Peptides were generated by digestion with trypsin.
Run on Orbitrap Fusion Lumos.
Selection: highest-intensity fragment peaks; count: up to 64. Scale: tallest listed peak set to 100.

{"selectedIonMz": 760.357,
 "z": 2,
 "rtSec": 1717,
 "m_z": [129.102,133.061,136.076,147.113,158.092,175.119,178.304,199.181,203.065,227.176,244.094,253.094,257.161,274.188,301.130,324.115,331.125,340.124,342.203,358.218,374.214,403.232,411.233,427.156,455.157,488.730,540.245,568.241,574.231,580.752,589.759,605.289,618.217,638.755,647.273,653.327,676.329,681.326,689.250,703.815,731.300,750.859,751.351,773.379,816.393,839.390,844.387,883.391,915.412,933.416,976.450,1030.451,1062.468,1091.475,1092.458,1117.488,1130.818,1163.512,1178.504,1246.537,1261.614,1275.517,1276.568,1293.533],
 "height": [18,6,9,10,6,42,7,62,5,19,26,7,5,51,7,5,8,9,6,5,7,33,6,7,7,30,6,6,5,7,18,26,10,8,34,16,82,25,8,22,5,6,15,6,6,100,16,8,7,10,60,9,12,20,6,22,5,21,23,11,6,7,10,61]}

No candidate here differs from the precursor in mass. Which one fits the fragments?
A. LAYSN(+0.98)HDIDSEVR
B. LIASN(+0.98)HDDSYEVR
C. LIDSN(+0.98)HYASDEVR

It is C, LIDSN(+0.98)HYASDEVR. Matched b and y ions by option: 9 for A, 12 for B and 21 for C.

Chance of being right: 0.99
Identified fragments: immonium Y at 136.076; y1-NH3 at 158.092; y1 at 175.119; a2 at 199.181; b2 at 227.176; N(+0.98)H internal at 253.094; y2-NH3 at 257.161; y2 at 274.188; HY internal at 301.130; SN(+0.98)H internal at 340.124; b3 at 342.203; y3 at 403.232; DSN(+0.98)H internal at 455.157; y8++ at 488.730; y10-H2O++ at 580.752; y10++ at 589.759; y5 at 605.289; y11-NH3++ at 638.755; y11++ at 647.273; a6 at 653.327; y6 at 676.329; b6 at 681.326; y12++ at 703.815; p-H2O++ at 751.351; a7 at 816.393; y7 at 839.390; b7 at 844.387; b8 at 915.412; y8 at 976.450; y9 at 1091.475; b10 at 1117.488; y10 at 1178.504; b11 at 1246.537; y11-H2O at 1275.517; y11 at 1293.533